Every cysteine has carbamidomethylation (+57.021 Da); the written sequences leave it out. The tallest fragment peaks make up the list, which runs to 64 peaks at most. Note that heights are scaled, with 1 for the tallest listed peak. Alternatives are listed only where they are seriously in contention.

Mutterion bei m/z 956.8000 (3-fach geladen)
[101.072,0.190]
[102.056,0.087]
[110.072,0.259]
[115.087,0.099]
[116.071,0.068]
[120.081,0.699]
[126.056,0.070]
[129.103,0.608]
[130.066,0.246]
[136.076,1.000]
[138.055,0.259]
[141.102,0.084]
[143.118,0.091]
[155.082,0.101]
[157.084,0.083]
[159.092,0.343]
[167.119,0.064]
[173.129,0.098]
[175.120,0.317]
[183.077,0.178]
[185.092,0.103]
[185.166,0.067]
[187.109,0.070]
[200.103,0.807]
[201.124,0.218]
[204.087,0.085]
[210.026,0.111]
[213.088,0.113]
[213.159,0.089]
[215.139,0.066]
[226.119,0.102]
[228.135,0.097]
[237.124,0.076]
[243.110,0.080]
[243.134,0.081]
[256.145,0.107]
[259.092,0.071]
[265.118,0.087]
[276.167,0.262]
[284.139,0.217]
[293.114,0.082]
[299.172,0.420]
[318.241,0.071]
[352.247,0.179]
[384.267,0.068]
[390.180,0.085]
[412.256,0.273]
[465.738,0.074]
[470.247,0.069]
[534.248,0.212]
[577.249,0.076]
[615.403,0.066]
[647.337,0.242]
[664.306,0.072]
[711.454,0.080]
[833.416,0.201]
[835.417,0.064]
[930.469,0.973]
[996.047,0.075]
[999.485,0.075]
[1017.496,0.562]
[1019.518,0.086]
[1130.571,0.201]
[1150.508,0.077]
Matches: {"AQVLVNQFWETYEELSPWIEETR at M+1": "65%", "AQVLVN(deam)QFWETYEELSPWIEETR": "15%", "AQVLVNQ(deam)FWETYEELSPWIEETR": "10%"}
Measured neutral mass: 2867.378 Da (M+1 peak)
Annotated peaks (best match):
136.08  imm Y
930.47  y7
200.10  b2
120.08  imm F
1017.50  y8
299.17  b3
159.09  imm W
175.12  y1
412.26  b4
276.17  y2
647.34  y5
201.12  int LS
284.14  int PW
534.25  y4
833.42  y6
101.07  imm Q
183.08  b2-NH3
256.15  int PW-CO
185.09  int SP
173.13  int LS-CO
228.14  int QV
213.16  int VL
102.06  imm E
265.12  int TY
390.18  int NQF
293.11  int YE
243.13  int EL
243.11  int NQ
237.12  int TY-CO
999.49  y8-H2O
465.74  y7²⁺
259.09  int EE
185.17  int VL-CO
215.14  int EL-CO

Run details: Organism(s): Homo sapiens. Sample details: material: peripheral blood mononuclear cells; treatment: inflammatory stimulation; extract: nuclear proteins; method: Q Exactive LC-MS/MS. For digestion, trypsin was used. MS2 fragmentation method: HCD.